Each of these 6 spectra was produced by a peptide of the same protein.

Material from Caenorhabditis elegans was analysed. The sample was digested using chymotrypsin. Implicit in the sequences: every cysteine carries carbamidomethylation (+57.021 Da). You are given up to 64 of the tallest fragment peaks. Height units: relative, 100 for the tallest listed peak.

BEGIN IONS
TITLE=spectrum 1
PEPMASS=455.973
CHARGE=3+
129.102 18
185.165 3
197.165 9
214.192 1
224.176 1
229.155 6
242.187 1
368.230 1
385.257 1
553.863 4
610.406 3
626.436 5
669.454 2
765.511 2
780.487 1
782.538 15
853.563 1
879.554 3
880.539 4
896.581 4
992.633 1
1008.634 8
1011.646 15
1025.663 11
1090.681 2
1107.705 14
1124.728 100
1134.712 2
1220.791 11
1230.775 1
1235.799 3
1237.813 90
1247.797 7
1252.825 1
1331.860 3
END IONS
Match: KIVKDRLKRPL
Conf.: 99%
Peak assignments: 214.19: a2; 224.18: b2-18; 229.16: y2; 242.19: b2; 368.23: y3-17; 385.26: y3; 553.86: y9-18^2; 610.41: y10-18^2; 626.44: y5; 765.51: y6-17; 782.54: y6; 853.56: b7; 879.55: y7-18; 880.54: y7-17; 1008.63: y8-17; 1025.66: y8; 1107.71: y9-17; 1124.73: y9; 1220.79: y10-17; 1237.81: y10

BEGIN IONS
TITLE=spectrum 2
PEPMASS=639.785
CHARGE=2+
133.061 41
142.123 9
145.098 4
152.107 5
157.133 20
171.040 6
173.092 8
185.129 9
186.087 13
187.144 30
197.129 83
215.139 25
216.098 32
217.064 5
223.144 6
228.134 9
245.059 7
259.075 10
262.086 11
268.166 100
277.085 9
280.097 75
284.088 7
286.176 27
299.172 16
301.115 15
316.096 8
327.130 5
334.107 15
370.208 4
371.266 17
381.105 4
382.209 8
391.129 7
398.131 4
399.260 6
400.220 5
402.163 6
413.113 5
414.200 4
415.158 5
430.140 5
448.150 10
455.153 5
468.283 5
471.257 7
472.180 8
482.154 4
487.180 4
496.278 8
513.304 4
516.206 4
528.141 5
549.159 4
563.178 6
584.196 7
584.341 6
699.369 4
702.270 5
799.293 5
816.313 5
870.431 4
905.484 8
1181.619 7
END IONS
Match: LTAINADNGEM(ox)N
Conf.: 99%
Peak assignments: 133.06: y1; 145.10: internal TA-28; 157.13: internal AI-28; 173.09: internal TA; 185.13: internal AI; 186.09: internal NA; 187.14: a2; 197.13: b2-18; 215.14: b2; 216.10: y2-64; 228.13: internal IN; 259.08: internal EM(ox)-18; 262.09: y2-18; 268.17: b3-18; 277.09: internal EM(ox); 280.10: y2; 286.18: b3; 299.17: internal AIN; 301.12: internal NAD; 316.10: internal GEM(ox)-18; 334.11: internal GEM(ox); 370.21: internal AINA; 371.27: a4; 391.13: y3-18; 399.26: b4; 400.22: internal TAIN; 402.16: y4-64; 414.20: internal INAD; 415.16: internal NADN; 448.15: y4-18; 496.28: b5-17; 513.30: b5; 516.21: y5-64; 563.18: y5-17; 584.34: b6; 699.37: b7; 702.27: y7-64; 816.31: y8-64; 870.43: b9

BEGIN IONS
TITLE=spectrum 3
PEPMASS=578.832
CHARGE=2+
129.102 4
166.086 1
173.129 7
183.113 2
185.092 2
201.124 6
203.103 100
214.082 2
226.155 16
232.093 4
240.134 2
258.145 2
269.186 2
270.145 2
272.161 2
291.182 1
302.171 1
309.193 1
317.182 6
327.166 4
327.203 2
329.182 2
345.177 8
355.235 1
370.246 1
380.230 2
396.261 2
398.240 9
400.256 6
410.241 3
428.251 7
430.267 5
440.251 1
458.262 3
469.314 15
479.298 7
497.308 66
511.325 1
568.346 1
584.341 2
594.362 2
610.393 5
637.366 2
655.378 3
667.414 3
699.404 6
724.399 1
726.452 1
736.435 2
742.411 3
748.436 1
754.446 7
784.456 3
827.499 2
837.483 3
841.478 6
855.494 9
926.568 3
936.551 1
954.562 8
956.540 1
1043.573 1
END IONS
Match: ISSGLPKTAVPS
Conf.: 99%
Peak assignments: 173.13: a2; 183.11: b2-18; 185.09: y2-18; 201.12: b2; 203.10: y2; 214.08: internal SSG-18; 226.16: internal PK; 232.09: internal SSG; 240.13: internal SGL-18; 258.15: internal SGL; 270.15: b3-18; 272.16: internal TAV; 302.17: y3; 309.19: internal PKT-18; 317.18: a4; 327.17: b4-18; 327.20: internal PKT; 345.18: b4; 396.26: internal GLPK; 398.24: internal PKTA; 400.26: internal KTAV; 428.25: b9^2; 430.27: a5; 440.25: b5-18; 458.26: b5; 497.31: internal PKTAV; 584.34: y6-18; 594.36: internal PKTAVP; 699.40: y7; 784.46: b8; 827.50: a9; 837.48: b9-18; 855.49: b9; 926.57: a10; 936.55: b10-18; 954.56: b10; 956.54: y10; 1043.57: y11

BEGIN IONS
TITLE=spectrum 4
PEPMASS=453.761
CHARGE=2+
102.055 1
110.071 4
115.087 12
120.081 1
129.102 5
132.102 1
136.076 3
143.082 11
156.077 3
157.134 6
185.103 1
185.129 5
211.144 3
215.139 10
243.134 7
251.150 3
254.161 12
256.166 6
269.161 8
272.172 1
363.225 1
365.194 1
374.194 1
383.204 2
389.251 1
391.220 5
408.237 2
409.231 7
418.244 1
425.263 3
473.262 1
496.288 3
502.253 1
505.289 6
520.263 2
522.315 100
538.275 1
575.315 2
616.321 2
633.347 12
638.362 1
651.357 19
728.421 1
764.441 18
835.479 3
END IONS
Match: AALEPRHL
Conf.: 99%
Peak assignments: 102.06: imm E; 110.07: imm H; 115.09: a2; 132.10: y1; 143.08: b2; 157.13: internal AL-28; 185.13: internal AL; 215.14: internal LE-28; 243.13: internal LE; 251.15: y2-18; 254.16: internal PR; 256.17: b3; 269.16: y2; 365.19: internal EPR-18; 383.20: internal EPR; 391.22: internal PRH; 408.24: y3-17; 418.24: y7^2; 425.26: y3; 496.29: internal LEPR; 505.29: y4-17; 520.26: internal EPRH; 522.32: y4; 633.35: y5-18; 638.36: b6; 651.36: y5; 764.44: y6; 835.48: y7

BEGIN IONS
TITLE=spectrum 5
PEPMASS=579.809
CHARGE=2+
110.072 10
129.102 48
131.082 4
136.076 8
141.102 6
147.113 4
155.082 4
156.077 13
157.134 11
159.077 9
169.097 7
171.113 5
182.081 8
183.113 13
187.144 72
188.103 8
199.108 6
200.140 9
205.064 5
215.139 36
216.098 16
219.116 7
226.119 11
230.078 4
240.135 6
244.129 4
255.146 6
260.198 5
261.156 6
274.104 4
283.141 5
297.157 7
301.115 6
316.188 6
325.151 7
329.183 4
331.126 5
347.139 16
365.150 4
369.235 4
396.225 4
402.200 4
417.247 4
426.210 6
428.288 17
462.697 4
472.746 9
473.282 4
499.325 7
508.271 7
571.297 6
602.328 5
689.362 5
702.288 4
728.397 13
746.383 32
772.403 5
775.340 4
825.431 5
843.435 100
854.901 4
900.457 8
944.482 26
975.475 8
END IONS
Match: TITPGSEQVRA
Conf.: 99%
Peak assignments: 155.08: internal PG; 171.11: internal TP-28; 187.14: a2; 199.11: internal TP; 215.14: b2; 274.10: internal GSE; 316.19: b3; 472.75: y9^2; 473.28: y4; 571.30: p-17^2; 602.33: y5; 689.36: y6; 746.38: y7; 825.43: y8-18; 843.44: y8; 944.48: y9

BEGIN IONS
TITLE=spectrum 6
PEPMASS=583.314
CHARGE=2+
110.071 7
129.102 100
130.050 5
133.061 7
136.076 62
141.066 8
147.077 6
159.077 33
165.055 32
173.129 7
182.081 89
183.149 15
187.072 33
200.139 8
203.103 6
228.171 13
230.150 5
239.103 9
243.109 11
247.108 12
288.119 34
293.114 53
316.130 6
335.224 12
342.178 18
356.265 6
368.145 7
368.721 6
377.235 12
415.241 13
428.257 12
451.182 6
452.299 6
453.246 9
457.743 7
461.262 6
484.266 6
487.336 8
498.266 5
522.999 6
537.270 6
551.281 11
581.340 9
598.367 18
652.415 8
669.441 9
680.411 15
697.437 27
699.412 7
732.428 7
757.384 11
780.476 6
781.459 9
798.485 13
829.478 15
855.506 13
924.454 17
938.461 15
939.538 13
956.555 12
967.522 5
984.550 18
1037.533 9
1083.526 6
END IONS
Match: KVKNQVTGEY
Conf.: 99%
Peak assignments: 136.08: imm Y; 141.07: internal TG-18; 159.08: internal TG; 182.08: y1; 187.07: internal GE; 228.17: b2; 243.11: internal NQ; 288.12: internal TGE; 293.11: y2-18; 342.18: internal NQV; 356.27: b3; 368.15: y3; 428.26: b8^2; 451.18: y4-18; 452.30: b4-18; 484.27: b9-17^2; 581.34: b5-17; 598.37: b5; 669.44: a6; 680.41: b6-17; 697.44: b6; 780.48: b7-18; 781.46: b7-17; 798.49: b7; 855.51: b8; 938.46: y8; 956.56: a9; 967.52: b9-17; 984.55: b9; 1037.53: y9

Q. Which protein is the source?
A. Probable aconitate hydratase, mitochondrial (aco-2, P34455).

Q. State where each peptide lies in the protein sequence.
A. KIVKDRLKRPL (50-60), ISSGLPKTAVPS (108-119), TITPGSEQVRA (412-422), LTAINADNGEMN (613-624), KVKNQVTGEY (625-634), AALEPRHL (668-675).

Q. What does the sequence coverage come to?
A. Sequence coverage: 64/777 residues, 8%.